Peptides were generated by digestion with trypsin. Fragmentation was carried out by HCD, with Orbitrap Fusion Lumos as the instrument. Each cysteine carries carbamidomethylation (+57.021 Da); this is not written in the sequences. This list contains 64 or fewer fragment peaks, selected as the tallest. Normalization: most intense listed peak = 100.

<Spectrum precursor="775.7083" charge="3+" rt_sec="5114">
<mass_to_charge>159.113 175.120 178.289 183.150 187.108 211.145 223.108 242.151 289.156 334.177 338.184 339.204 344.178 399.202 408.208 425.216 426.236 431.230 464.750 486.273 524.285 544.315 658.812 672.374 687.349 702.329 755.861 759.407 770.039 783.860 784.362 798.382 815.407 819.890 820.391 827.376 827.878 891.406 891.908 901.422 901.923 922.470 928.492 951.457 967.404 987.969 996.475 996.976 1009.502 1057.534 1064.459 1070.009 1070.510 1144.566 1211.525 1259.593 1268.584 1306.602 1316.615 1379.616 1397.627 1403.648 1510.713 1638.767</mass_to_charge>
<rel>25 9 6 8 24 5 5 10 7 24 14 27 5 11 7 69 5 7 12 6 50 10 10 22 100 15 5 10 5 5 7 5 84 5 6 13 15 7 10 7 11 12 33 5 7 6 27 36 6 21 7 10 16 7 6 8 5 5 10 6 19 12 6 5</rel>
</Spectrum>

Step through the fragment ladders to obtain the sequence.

Precursor record: m/z 775.7083 | charge 3+ | neutral mass 2324.103 Da.

Reading from the C-terminal end, the y series starts at water plus a proton (19.018):
y1 175.120: +156.102 = R
y2 338.184: +163.064 = Y
y3 425.216: +87.032 = S
y4 524.285: +99.069 = V
y5 687.349: +163.064 = Y
y6 815.407: +128.058 = Q
y7 928.492: +113.085 = L/I
y8 1057.534: +129.042 = E
y9 1144.566: +87.032 = S
y10 1259.593: +115.027 = tentatively D
y11 1316.615: +57.022 = G
y12 1403.648: +87.033 = S
Mass difference, last y ion to MH+: 921.46 = residues not identified by this step

b ions read from the N-terminal end; the starting point is a proton (1.007):
b2 187.108: +186.101 = perhaps S + V (order unknown)
b3 334.177: +147.069 = F
b4 431.230: +97.053 = P
b5 544.315: +113.085 = L/I
b6 672.374: +128.059 = Q
b7 759.407: +87.033 = S
b8 922.470: +163.063 = Y
b9 1009.502: +87.032 = S
b? 1268.584: +259.082 = perhaps C(+57.02) + V, or M + Q (order unknown)
b? 1397.627: +129.043 = E
b? 1510.713: +113.086 = L/I
b? 1638.767: +128.054 = Q

Reading, N- to C-terminus: [186.101 Da]FPLQSYSG[115.027 Da]SELQYVSYR (unresolved stretches are given as masses). L is written for L/I.

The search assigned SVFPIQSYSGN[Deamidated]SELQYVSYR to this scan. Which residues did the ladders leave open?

- SV: calculated 186.100, observed 186.101
- N[Deamidated]: calculated 115.027, observed 115.027
The peptide's calculated mass is 2324.096 Da.

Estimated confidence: 98%
Peaks accounted for: 159.113: a2; 175.120: y1; 183.150: int. PI-CO; 187.108: b2; 211.145: int. PI; 242.151: int. IQ; 334.177: b3; 338.184: y2; 339.204: int. PIQ; 344.178: y5^2+; 399.202: y6-H2O^2+; 408.208: y6^2+; 425.216: y3; 426.236: int. PIQS; 431.230: b4; 464.750: y7^2+; 486.273: int. FPIQ; 524.285: y4; 544.315: b5; 658.812: y11^2+; 672.374: b6; 687.349: y5; 702.329: y12^2+; 759.407: b7; 770.039: precursor-NH3^3+; 783.860: y13^2+; 784.362: y13^2+ M+1; 798.382: y6-NH3; 815.407: y6; 827.376: y14^2+; 827.878: y14^2+ M+1; 891.406: y15^2+; 891.908: y15^2+ M+1; 922.470: b8; 928.492: y7; 987.969: y17-NH3^2+; 996.475: y17^2+; 996.976: y17^2+ M+1; 1009.502: b9; 1057.534: y8; 1070.009: y18^2+; 1070.510: y18^2+ M+1; 1144.566: y9; 1259.593: y10; 1268.584: b12; 1316.615: y11; 1379.616: b13-H2O; 1397.627: b13; 1403.648: y12; 1510.713: b14; 1638.767: b15